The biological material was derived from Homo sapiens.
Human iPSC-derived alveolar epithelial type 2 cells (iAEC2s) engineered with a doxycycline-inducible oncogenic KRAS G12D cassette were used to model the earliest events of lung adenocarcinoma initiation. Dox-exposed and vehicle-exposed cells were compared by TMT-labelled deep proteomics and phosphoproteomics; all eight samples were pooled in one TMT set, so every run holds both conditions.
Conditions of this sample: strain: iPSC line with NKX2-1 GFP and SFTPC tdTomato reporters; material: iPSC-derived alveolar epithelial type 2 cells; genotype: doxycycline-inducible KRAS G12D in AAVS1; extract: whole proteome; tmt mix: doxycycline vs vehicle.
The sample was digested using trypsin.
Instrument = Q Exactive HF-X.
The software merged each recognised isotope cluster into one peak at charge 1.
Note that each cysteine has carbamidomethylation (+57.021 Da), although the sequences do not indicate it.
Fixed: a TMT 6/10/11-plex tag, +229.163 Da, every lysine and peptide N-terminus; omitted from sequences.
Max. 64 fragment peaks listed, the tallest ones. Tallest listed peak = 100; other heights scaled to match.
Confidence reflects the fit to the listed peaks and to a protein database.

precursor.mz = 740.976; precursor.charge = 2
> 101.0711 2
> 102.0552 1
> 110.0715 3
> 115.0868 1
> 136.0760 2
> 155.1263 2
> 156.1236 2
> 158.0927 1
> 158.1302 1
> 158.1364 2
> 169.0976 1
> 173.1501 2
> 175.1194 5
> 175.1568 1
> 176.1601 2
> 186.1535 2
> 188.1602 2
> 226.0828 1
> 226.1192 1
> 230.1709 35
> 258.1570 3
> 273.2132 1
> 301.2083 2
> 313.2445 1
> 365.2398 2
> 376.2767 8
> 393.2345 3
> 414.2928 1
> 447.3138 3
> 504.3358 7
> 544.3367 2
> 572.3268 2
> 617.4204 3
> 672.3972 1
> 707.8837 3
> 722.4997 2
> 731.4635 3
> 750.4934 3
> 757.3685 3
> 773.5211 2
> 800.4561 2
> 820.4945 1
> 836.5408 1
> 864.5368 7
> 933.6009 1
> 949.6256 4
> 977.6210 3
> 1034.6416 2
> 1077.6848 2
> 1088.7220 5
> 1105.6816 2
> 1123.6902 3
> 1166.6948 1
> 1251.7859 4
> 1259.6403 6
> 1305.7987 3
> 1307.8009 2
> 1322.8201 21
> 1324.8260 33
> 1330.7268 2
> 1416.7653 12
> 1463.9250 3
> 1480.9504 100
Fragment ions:
imm. Y	136.0760
intact tag	230.1709
a1	365.2398
y1	376.2767
b1	393.2345
y2	447.3138
y3	504.3358
b6-H2O^2	544.3367
y4	617.4204
a2	722.4997
y5	731.4635
b2	750.4934
a3	836.5408
b3	864.5368
a4	949.6256
b4	977.6210
b5	1034.6416
a6	1077.6848
y6	1088.7220
b6	1105.6816
precursor	1480.9504
Suggested sequence: YKNIGAK, 99%
PTMs: only the fixed ones
Chemical formula: C60[13C]12H120N13[15N]3O16
Calculated mass: 1479.9382 Da
Share of listed intensity explained: 57%
Cleavages seen: 6 of 6
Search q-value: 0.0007
Source protein: 60 kDa heat shock protein, mitochondrial (HSPD1, P10809)
Protein's organism: Homo sapiens
Measured neutral mass: 1479.937 Da
Order not shown by the fragments: none